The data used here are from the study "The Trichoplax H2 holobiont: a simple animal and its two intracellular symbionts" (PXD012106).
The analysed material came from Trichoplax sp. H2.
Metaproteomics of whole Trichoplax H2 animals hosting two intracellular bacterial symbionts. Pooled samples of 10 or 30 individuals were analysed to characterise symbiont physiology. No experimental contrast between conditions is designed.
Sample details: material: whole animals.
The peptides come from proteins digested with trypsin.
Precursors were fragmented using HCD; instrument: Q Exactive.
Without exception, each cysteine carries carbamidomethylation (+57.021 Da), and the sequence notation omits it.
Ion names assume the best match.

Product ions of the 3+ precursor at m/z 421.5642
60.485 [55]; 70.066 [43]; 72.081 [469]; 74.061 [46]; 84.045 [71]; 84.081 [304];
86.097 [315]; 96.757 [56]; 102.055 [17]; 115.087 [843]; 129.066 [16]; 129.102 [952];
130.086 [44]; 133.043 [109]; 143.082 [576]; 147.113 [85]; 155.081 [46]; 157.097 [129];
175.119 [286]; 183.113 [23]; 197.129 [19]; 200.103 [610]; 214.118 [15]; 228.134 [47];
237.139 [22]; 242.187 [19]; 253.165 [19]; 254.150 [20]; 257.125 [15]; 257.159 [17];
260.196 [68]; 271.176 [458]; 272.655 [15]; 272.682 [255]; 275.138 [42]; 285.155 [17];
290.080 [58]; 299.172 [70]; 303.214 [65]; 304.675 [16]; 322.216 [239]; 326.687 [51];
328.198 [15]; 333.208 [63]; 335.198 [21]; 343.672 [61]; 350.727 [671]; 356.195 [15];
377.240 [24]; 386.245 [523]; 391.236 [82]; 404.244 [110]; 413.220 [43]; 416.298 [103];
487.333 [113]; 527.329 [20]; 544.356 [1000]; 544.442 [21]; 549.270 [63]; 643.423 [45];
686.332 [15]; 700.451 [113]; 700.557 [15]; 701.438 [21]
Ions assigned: y1 2+ 74.061; imm(E-H2O) 84.045; imm(K-NH3) 84.081; imm(L/I) 86.097; imm(E) 102.055; b2 2+ 129.102; y1-NH3 130.086; imm(C(cam)) 133.043; y1 147.113; b4-H2O 2+ 228.134; b4 2+ 237.139; y2-H2O 242.187; y2 260.196; y4 2+ 275.138; y4 549.270
Plausible peptides:
#1 KKDTQICELK (very high, 99%)
Formula: C53H95N15O18S
Precursor error: +0.6 ppm
Matched intensity: 22%
Precursor neutral mass: 1261.671 Da
Order taken from the database: D3-T4, Q5-I6, C7-E8
Apparently also in the isolation window: AAGVGAIKR (2+), giving b2 143.082; y1 175.119; b3 200.103; b4 299.172; y2 303.214; b5 356.195; y3 416.298; y4 487.333; y5 544.356; y6 643.423